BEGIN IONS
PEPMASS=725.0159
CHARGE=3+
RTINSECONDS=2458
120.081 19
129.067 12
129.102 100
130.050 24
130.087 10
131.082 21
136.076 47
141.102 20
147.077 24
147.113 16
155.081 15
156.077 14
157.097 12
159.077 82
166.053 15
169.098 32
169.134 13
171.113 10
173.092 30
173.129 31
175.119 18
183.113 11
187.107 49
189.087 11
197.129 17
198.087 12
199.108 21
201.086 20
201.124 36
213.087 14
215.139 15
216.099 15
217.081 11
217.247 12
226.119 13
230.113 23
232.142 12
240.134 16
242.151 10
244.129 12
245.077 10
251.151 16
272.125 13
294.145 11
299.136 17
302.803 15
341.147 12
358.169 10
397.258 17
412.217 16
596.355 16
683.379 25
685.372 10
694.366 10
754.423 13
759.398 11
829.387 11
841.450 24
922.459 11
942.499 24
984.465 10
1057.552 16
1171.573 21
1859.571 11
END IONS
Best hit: TGASSIEDLQNDTSASAQHLK (very high, 99%)
Modified residues: none
Calculated monoisotopic mass: 2172.0295 Da
Bonds covered: 10 of 20
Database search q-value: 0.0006
Stretches of unproven order: T1-G2, S4-Q10, N11-D12, A17-Q18, H19-L20
Fragment annotation: 129.102 (y1-H2O), 130.087 (y1-NH3), 131.082 (a2), 147.113 (y1), 159.077 (b2), 198.087 (GAS-H2O internal), 216.099 (GAS internal), 230.113 (b3), 299.136 (b4-H2O), 397.258 (y3), 412.217 (y8-H2O²⁺), 596.355 (y5), 683.379 (y6), 754.423 (y7), 841.450 (y8), 942.499 (y9), 984.465 (b10-H2O), 1171.573 (y11)

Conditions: Enzymatic digestion was performed using trypsin. Instrument used: Q Exactive HF.